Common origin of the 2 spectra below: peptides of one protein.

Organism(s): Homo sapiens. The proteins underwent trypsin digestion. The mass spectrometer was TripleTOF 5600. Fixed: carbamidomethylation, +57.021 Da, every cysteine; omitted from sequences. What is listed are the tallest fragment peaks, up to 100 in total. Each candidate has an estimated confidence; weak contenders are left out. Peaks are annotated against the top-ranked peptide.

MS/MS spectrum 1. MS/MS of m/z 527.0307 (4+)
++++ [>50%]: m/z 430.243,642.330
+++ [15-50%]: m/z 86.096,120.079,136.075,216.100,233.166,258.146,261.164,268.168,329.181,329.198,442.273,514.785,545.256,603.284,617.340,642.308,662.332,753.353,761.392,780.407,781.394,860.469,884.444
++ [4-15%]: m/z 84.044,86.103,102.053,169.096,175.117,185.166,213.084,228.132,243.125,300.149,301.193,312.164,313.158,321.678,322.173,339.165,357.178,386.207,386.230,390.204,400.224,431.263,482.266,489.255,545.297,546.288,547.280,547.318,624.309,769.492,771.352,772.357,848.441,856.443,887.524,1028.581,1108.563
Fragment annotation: 175.12 -> y1 +R; 329.20 -> y3 +PG; 430.24 -> y4 +T; 642.33 -> y6 +PD; 771.35 -> y7 +E; 884.44 -> y8 +I; 261.16 -> b2 +FL; 390.20 -> b3 +E; 617.34 -> b5 +VQ; 780.41 -> b6 +Y; 1108.56 -> b10; 312.16 -> y3-NH3; 624.31 -> y6-H2O; 753.35 -> y7-H2O; 547.28 -> y11-H2O^2+; 233.17 -> a2; 216.10 -> int(TGG); 329.18 -> int(LTGG); 339.17 -> int(EVQ-H2O); 357.18 -> int(EVQ); 84.04 -> E-H2O immonium; 86.10 -> L/I immonium; 120.08 -> F immonium; 136.08 -> Y immonium
Candidate: FLEVQYLTGGLIEPDTPGR, 0.99

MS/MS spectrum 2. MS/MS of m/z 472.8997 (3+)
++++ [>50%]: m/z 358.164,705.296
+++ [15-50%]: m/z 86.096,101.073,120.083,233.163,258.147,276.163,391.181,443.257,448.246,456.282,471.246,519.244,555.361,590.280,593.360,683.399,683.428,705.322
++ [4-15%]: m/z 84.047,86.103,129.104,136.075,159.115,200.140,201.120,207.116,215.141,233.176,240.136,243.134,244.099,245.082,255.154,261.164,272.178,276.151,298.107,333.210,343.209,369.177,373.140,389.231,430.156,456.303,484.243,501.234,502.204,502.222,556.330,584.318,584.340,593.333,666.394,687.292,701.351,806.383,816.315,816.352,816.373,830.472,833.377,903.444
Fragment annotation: 276.15 -> y2 +EK; 391.18 -> y3 +D; 519.24 -> y4 +Q; 590.28 -> y5 +A; 705.30 -> y6 +D; 833.38 -> y7 +Q; 243.13 -> b2 +LE; 358.16 -> b3 +D; 471.25 -> b4 +L; 584.34 -> b5 +L; 129.10 -> y1-H2O; 258.15 -> y2-H2O; 501.23 -> y4-H2O; 502.22 -> y4-NH3; 687.29 -> y6-H2O; 816.35 -> y7-NH3; 215.14 -> a2; 430.16 -> int(DAQD); 86.10 -> L/I immonium; 101.07 -> Q immonium
Candidate: LEDLLQDAQDEK, 0.99

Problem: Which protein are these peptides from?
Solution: Plectin (PLEC, Q15149).